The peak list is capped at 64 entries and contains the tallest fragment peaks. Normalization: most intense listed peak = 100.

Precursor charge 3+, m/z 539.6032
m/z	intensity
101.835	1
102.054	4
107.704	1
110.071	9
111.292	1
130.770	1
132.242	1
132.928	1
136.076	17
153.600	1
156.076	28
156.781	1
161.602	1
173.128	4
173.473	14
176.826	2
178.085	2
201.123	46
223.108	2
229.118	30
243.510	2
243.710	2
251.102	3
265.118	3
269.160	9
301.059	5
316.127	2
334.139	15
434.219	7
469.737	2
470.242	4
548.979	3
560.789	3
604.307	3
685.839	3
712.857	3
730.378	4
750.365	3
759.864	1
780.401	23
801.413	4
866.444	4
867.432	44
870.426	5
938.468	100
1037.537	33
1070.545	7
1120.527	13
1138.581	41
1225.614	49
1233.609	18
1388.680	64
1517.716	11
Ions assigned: {"156.076": "y1 +H", "269.160": "y2 +L", "780.401": "y6", "867.432": "y7 +S", "434.219": "y7^2", "938.468": "y8 +A", "469.737": "y8^2", "1037.537": "y9 +V", "1138.581": "y10 +T", "1225.614": "y11 +S", "1388.680": "y12 +Y", "1517.716": "y13 +E", "229.118": "b2 +VE", "750.365": "b7", "560.789": "y10-18^2", "604.307": "y11-18^2", "685.839": "y12-18^2", "201.123": "a2", "223.108": "internal-YS-28", "251.102": "internal-YS", "102.054": "imm(E)", "110.071": "imm(H)", "136.076": "imm(Y)"}
Assignment: VEYSTVASPREELH [secure]
Molecular formula: C70H109N19O25
Monoisotopic mass: 1615.7842 Da
Error: +2.2 ppm
Matched intensity: 81%
Cleavages seen: 10 of 13
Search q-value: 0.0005
Protein's organism: Homo sapiens
Neutral mass: 1615.788 Da

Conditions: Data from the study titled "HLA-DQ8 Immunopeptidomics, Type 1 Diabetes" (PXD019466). The sample originates from Homo sapiens. The sample: material: B lymphoblastoid cells (EBV-transformed), HLA-DQ8 immunopurified peptides; extract: anti-HLA-DQ immunoaffinity, acid elution. Was there a digestion step? No, the peptides were measured without protease treatment. MS/MS acquired on Orbitrap Fusion.